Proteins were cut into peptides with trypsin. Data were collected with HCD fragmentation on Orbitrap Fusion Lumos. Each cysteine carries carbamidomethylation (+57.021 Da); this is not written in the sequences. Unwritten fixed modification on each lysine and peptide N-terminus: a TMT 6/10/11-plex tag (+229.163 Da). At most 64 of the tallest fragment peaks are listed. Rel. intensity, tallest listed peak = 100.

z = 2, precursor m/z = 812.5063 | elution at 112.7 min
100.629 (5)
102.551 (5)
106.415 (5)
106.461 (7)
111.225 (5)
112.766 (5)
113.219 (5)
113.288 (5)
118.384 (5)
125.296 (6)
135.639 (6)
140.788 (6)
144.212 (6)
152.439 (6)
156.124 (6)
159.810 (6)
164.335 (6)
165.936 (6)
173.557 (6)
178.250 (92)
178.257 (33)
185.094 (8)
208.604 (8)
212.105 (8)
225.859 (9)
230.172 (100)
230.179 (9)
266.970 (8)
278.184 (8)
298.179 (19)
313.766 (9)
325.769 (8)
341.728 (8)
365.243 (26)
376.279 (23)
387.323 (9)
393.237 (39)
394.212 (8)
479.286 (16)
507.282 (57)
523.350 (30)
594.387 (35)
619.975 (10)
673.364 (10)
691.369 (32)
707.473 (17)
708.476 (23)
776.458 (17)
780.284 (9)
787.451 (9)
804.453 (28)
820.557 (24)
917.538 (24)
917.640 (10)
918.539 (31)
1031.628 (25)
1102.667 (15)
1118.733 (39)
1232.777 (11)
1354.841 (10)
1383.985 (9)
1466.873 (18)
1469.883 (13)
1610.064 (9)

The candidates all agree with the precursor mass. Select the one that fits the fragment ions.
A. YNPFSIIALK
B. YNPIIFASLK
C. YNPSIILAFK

C, YNPSIILAFK. Ion matches (b and y): 3 for A, 3 for B and 10 for C.

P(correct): 99%
Fragment annotation:
mz,ion
230.17,tag ion
298.18,internal PSI
365.24,a1
376.28,y1
393.24,b1
479.29,a2
507.28,b2
523.35,y2
594.39,y3
673.36,b4-H2O
691.37,b4
707.47,y4
776.46,a5
804.45,b5
820.56,y5
917.54,b6